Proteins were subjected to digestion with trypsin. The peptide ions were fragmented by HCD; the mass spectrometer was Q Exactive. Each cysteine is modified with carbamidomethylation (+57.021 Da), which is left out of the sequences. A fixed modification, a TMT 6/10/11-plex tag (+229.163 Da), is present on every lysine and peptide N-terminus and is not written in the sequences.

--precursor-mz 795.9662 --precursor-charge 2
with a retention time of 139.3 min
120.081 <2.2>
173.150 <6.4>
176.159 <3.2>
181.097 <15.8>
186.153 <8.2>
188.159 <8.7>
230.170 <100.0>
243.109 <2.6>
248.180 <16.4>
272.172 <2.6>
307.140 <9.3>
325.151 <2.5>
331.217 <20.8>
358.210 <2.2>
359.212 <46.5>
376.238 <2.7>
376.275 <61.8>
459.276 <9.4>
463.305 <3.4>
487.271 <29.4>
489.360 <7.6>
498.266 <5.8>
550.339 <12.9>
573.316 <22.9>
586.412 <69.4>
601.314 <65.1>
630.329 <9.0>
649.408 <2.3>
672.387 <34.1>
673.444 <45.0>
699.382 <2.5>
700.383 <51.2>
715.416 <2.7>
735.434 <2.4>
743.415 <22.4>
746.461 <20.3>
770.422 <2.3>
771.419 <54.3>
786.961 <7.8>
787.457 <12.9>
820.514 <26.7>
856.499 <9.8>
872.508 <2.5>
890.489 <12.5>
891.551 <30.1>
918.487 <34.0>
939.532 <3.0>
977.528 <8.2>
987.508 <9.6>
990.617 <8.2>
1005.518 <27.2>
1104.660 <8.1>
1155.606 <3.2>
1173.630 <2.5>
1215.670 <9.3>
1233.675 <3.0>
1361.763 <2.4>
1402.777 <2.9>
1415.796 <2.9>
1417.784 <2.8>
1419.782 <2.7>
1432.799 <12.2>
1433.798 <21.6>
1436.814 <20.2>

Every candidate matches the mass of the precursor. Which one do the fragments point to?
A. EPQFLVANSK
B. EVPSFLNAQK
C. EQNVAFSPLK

Best fit: C
b and y ion matches: 4 for A, 3 for B and 15 for C.

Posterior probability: 99%
Peak assignments: y1 376.275; y2 489.360; y3 586.412; y4 673.444; y5 820.514; y6 891.551; y7 990.617; y8 1104.660; b1 359.212; b2 487.271; b3 601.314; b4 700.383; b5 771.419; b6 918.487; b7 1005.518; b7-H2O 987.508; a1 331.217; a2 459.276; a3 573.316; a4 672.387; a6 890.489; a7 977.528; p-H2O++ 786.961; p-NH3++ 787.457; QN internal 243.109; imm. F 120.081; tag ion 230.170